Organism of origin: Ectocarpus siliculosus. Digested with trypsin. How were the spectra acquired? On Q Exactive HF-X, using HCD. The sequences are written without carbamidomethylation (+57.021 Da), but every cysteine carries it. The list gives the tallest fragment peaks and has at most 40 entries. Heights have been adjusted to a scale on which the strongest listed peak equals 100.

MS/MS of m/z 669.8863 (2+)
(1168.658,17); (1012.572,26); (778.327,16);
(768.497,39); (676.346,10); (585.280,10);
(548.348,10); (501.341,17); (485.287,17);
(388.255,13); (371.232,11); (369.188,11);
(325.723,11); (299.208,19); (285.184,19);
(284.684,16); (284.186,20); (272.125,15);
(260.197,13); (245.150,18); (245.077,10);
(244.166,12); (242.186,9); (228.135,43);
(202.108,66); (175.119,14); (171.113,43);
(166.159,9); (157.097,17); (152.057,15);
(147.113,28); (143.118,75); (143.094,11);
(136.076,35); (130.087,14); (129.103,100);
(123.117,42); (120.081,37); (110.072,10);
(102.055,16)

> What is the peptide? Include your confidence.
#1 AVGVDEPAVLLQK	very likely, 85%
#2 AVGVDEPAVLQLK	long shot, 10%
The order of two neighbouring residues is in doubt.

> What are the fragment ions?
102.055: E immonium
129.103: y1-H2O
130.087: y1-NH3
143.118: a2
147.113: y1
171.113: b2
228.135: b3
272.125: int(GVD)
371.232: y3-NH3
388.255: y3
501.341: y4
768.497: y7
1012.572: y9
1168.658: y11

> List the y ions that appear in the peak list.
y1, y3, y4, y7, y9 and y11.

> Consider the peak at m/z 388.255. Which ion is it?
The m/z 388.255 peak is y3, meaning the last 3 residues (LQK), charge 1+.